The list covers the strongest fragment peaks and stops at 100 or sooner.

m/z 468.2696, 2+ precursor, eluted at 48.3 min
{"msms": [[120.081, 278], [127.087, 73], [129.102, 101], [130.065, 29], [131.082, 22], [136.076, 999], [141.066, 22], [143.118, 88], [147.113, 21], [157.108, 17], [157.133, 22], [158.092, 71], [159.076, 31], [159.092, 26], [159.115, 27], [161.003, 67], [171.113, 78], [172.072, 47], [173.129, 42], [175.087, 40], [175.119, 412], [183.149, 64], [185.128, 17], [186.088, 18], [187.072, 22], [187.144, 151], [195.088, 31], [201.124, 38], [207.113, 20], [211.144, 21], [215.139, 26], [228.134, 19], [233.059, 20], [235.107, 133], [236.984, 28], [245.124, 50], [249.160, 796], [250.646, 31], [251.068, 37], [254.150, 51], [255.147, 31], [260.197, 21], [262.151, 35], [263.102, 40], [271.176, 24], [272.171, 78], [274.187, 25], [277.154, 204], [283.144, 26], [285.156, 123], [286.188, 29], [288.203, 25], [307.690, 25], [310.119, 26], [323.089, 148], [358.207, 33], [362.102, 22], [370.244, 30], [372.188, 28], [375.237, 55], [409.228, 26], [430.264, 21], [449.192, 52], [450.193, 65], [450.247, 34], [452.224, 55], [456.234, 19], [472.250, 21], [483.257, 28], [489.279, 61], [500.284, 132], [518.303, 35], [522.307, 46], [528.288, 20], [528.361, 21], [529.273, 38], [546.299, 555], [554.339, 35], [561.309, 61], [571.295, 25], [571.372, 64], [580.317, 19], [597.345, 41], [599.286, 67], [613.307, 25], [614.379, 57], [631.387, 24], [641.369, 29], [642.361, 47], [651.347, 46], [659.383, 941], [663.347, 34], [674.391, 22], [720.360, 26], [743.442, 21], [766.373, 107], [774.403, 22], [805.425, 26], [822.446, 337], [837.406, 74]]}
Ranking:
#1 IYIGNLSR: confident
Modifications: none
Elemental formula: C42H70N12O12
Monoisotopic mass: 934.5236 Da
Matched intensity: 62%
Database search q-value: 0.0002
From protein: Uncharacterized protein (PTSG_04857, F2U9W7)
Residues: 1899-1906
Protein's organism: Salpingoeca rosetta
Measured neutral mass: 934.525 Da
Order not fixed by the main ion series: none
Peak labels: 136.076: immonium Y, 143.118: internal-IG-CO, 157.108: y1-H2O, 158.092: y1-NH3, 171.113: internal-IG, 172.072: internal-GN, 173.129: internal-LS-CO, 175.119: y1, 201.124: internal-LS, 228.134: internal-NL, 245.124: y2-NH3, 249.160: a2, 262.151: y2, 277.154: b2, 285.156: internal-IGN, 358.207: y3-NH3, 372.188: internal-GNLS, 375.237: y3, 472.250: y4-NH3, 489.279: y4, 528.288: y5-H2O, 529.273: y5-NH3, 546.299: y5, 641.369: y6-H2O, 642.361: y6-NH3, 659.383: y6, 674.391: b6, 805.425: y7-NH3, 822.446: y7

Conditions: Digest: trypsin.